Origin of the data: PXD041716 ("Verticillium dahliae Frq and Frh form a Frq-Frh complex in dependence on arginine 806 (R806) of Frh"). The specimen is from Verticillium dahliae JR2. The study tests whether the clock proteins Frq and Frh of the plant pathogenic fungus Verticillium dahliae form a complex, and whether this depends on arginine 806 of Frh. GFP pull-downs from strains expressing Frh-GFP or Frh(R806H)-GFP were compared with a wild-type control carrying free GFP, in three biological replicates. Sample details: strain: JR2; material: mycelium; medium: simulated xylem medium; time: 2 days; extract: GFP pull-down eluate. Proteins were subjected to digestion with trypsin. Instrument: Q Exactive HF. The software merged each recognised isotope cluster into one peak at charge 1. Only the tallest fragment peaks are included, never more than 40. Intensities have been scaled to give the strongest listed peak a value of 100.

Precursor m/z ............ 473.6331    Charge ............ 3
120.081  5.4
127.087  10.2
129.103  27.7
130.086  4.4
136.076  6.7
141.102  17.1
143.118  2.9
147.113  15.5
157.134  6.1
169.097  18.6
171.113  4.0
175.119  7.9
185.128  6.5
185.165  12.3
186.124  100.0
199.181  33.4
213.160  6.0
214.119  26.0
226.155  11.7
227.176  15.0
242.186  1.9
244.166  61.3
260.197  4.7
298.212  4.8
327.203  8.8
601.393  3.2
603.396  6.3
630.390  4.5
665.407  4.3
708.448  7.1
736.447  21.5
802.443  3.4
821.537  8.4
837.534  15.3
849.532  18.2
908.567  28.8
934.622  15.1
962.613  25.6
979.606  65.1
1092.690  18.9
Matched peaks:
147.11,y1 +K
244.17,y2 +P
837.53,y8
908.57,y9 +A
979.61,y10 +A
1092.69,y11 +I
603.40,y12 2+ +L
214.12,b2 +NV
327.20,b3 +L
129.10,y1-H2O
130.09,y1-NH3
226.16,y2-H2O
186.12,a2
157.13,IA-CO internal
185.13,IA internal
185.17,VL-CO internal
199.18,LI-CO internal
213.16,VL internal
227.18,LI internal
298.21,LIA internal
Match: NVLIAAGGRPLIPK 0.99
Bonds covered: 7 of 13
Precursor neutral mass: 1417.877 Da
Order not fixed by the main ion series: N1-V2, G7-I12